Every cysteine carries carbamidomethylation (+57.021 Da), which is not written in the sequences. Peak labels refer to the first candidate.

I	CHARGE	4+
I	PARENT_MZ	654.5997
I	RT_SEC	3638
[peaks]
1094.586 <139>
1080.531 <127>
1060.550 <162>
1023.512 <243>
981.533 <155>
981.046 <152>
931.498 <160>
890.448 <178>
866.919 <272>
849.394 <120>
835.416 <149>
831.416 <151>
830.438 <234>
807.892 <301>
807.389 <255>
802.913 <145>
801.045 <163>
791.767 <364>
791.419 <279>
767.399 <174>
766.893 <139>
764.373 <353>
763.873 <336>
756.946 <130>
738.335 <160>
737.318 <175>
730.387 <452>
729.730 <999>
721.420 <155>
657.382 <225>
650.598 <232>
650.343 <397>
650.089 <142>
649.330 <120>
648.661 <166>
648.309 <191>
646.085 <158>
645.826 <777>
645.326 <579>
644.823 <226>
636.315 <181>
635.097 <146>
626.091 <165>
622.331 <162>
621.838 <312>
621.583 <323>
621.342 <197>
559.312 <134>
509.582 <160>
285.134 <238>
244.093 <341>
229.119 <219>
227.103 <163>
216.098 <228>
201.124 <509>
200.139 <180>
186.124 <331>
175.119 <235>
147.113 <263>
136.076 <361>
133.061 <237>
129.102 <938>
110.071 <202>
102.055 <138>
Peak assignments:
ion	m/z
y1 +K	147.113
y7	830.438
y11 2+	657.382
y12 2+ +K	721.420
y13 2+ +A	756.946
y14 3+ +Y	559.312
y16 2+ +GE	931.498
y16 3+	621.342
y17 2+ +V	981.046
y19 3+ +PE	729.730
y21 3+ +GK	791.419
b2 +DQ	244.093
y1-H2O	129.102
b14-H2O 2+	763.873
b14-NH3 2+	764.373
a2	216.098
p-H2O 4+	650.089
p-NH3 4+	650.343
immonium E	102.055
immonium Y	136.076
p-NH3 4+ isotope	650.598
Peptide candidates:
#1 DQGKPEVGEYAKLEKINAEQQLK	probable, 90%
Mods: none
Elemental formula: C114H187N31O39
Theoretical neutral mass: 2614.3602 Da
Mass error: +3.6 ppm
Share of listed intensity explained: 39%
Backbone bonds with an ion: 10 of 22
Source protein: Citron Rho-interacting kinase (CIT, O14578)
Position in protein: 615-637
Observed mass: 2614.370 Da

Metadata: The sample analysed here came from Homo sapiens. The protein sample was treated with trypsin for digestion. Fragmentation: HCD.